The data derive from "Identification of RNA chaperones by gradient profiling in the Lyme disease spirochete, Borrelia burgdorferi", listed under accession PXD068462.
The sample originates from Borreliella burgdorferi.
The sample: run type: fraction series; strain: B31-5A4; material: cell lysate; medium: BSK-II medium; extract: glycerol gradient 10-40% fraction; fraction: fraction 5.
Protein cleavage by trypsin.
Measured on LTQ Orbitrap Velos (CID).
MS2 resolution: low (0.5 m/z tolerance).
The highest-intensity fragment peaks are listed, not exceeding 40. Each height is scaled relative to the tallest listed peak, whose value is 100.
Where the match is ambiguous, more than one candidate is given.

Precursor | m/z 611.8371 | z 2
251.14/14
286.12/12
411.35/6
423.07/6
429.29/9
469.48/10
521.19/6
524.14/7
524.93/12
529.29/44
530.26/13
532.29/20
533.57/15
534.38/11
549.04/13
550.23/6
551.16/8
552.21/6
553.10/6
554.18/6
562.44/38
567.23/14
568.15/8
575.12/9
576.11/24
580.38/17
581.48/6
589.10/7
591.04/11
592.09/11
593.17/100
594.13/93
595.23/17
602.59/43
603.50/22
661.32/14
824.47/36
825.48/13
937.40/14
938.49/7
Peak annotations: 532.29 (y5); 661.32 (y6 +E); 824.47 (y7 +Y); 937.40 (y8 +I); 469.48 (y8(2+)); 562.44 (y10(2+) +GE); 286.12 (b3 +VGE); 524.93 (y9-H2O(2+)); 602.59 (parent-H2O(2+)); 825.48 (y7+i); 938.49 (y8+i)
Ranking:
1. VGEIYEGTVKK | 0.99
PTMs: none
Calculated monoisotopic mass: 1221.6605 Da
Explained intensity: 30%
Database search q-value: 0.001
Protein match: Polyribonucleotide nucleotidyltransferase (pnp, O51745)
Protein positions: 615-625
Observed mass: 1221.660 Da